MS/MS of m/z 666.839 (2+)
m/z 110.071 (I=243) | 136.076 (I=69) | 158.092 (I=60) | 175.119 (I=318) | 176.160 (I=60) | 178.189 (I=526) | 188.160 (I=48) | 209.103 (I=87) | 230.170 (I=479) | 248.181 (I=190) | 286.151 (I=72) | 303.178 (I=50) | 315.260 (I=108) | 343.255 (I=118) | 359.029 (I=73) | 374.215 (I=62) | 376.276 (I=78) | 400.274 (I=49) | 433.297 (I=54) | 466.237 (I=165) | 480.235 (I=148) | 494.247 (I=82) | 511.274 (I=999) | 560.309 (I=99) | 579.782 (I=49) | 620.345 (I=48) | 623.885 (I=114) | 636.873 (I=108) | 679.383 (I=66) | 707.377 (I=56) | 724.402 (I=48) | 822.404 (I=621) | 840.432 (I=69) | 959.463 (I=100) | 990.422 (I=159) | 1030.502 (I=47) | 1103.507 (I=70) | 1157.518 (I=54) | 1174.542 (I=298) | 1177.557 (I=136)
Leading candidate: (+229.16)-LGC(+57.02)FDHAQR
Confidence: confident, 99%
Modified residues: a TMT 6/10/11-plex tag on the N-terminus and carbamidomethylation on C3
Theoretical neutral mass: 1331.6607 Da
Share of listed intensity explained: 65%
Cleavages seen: 8 of 8
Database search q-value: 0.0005
Source protein: (E3-independent) E2 ubiquitin-conjugating enzyme (UBE2O, Q9C0C9)
Taxon: Homo sapiens
Measured neutral mass: 1331.663 Da
Peak assignments:
ion	m/z
immonium H	110.071
y1-NH3	158.092
y1	175.119
internal HA	209.103
cleaved tag	230.170
y2-NH3	286.151
y2	303.178
a1	315.260
b1	343.255
y3	374.215
b2	400.274
b6 2+	480.235
y4-NH3	494.247
y4	511.274
b3	560.309
b8 2+	579.782
a4	679.383
b4	707.377
b5	822.404
b6	959.463
y8	990.422
b7	1030.502

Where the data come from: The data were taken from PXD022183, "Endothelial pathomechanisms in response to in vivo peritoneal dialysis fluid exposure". organism=Homo sapiens. Protease used: trypsin. The mass spectrometer used was Q Exactive, with HCD as the fragmentation method.